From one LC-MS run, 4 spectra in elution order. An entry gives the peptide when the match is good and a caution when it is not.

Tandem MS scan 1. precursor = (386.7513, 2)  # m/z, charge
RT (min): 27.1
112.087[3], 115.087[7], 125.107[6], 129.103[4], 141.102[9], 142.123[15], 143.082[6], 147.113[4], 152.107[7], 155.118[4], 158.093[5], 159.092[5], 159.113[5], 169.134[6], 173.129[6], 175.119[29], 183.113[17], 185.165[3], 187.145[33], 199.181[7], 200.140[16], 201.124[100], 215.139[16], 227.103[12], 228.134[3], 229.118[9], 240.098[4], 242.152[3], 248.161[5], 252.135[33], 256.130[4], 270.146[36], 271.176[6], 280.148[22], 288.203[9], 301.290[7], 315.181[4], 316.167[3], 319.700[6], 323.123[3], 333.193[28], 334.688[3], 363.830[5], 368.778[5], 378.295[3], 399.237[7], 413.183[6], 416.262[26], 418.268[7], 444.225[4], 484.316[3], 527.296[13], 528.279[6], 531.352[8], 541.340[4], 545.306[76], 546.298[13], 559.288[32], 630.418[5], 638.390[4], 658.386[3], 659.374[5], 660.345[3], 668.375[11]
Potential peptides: {"AAVIGLTK": "70%"}
Interpreted peaks: 115.087: a(2) | 129.103: y(1)-H2O | 143.082: b(2) | 147.113: y(1) | 201.124: y(4)-NH3++ | 242.152: b(3) | 248.161: y(2) | 418.268: y(4) | 531.352: y(5) | 630.418: y(6)

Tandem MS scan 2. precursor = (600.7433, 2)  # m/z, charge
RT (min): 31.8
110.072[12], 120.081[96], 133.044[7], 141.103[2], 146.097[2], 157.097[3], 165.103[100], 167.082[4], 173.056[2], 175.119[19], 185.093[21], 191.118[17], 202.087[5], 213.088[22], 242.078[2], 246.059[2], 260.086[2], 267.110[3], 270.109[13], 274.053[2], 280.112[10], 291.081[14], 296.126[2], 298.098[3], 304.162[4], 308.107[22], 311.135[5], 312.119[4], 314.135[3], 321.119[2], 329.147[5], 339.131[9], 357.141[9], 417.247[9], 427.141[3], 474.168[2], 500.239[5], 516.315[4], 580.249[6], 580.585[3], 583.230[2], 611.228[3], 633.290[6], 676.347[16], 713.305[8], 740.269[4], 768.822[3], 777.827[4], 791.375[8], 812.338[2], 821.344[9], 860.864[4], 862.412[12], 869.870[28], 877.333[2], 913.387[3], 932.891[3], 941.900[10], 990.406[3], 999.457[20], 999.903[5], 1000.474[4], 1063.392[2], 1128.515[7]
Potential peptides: {"ELSMC(+57.02)EM(+15.99)ER": "45%"}
Interpreted peaks: 133.044: C(cam) immonium | 175.119: y(1) | 304.162: y(2) | 580.249: y(4) | 740.269: y(5)
Apparently also in the isolation window: FC(+57.02)PDGSPSEC(+57.02)HEHADC(+57.02)VLER [z=4] - 308.107: b(2) | 417.247: y(3) | 516.315: y(4) | 676.347: y(5) | 791.375: y(6) | 862.412: y(7) | 1128.515: y(9)

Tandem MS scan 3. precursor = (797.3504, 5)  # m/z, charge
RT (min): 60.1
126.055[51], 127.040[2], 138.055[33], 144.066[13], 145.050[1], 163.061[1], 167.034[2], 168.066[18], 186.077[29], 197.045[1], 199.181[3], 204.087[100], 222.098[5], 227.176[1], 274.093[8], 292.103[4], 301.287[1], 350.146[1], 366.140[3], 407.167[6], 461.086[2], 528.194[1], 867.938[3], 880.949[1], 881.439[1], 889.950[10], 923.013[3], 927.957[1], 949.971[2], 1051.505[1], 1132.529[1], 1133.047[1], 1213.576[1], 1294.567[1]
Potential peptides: unassigned

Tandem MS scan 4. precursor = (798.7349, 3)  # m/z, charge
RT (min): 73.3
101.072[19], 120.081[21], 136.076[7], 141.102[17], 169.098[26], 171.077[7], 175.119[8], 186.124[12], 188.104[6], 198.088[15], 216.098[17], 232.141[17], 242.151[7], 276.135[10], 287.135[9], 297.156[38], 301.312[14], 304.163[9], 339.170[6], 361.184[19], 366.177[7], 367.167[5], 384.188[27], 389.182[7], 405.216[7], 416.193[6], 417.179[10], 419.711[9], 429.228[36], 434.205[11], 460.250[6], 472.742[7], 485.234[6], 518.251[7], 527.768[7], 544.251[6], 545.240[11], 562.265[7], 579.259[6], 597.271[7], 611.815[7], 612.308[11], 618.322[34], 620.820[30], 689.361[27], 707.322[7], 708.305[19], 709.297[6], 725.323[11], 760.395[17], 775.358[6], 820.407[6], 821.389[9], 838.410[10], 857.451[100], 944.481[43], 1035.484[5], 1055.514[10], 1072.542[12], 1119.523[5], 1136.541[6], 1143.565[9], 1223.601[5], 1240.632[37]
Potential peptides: {"QSAFQYLQSTPAQSPAAGTVQGR picked at isotope +1": "90%"}
Elemental formula: C103H161N31O35; Calculated mass: 2392.1771 Da; Matched intensity: 36%; Cleavages seen: 8 of 22; Order taken from the database: Q1-S2, Q8-Q21
Interpreted peaks: 101.072: a(1) | 120.081: F immonium | 136.076: Y immonium | 175.119: y(1) | 188.104: a(2) | 198.088: b(2)-H2O | 216.098: b(2) | 232.141: y(2) | 287.135: b(3) | 297.156: internal PAQ | 384.188: internal PAQS | 405.216: internal QYL | 416.193: b(4)-H2O | 417.179: b(4)-NH3 | 434.205: b(4) | 527.768: y(11)-NH3++ | 544.251: b(5)-H2O | 545.240: b(5)-NH3 | 562.265: b(5) | 611.815: y(13)-NH3++ | 707.322: b(6)-H2O | 708.305: b(6)-NH3 | 725.323: b(6) | 820.407: b(7)-H2O | 821.389: b(7)-NH3 | 838.410: b(7) | 1035.484: b(9)-H2O | 1136.541: b(10)-H2O

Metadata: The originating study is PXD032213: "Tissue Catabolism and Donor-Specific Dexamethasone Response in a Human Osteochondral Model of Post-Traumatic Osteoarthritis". Species: Homo sapiens. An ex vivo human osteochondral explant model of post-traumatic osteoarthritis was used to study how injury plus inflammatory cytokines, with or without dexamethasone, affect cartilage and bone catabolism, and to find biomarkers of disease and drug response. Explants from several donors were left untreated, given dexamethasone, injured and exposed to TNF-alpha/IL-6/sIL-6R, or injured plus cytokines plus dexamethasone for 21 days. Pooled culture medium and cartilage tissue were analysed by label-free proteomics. Sample conditions: material: articular cartilage; clinical group: normal (Collins grade 0-1); treatment: no treatment; time: 21 days culture; medium: low-glucose phenol red-free DMEM. Proteolysis: trypsin. Acquisition details: instrument Q Exactive HF-X, fragmentation HCD.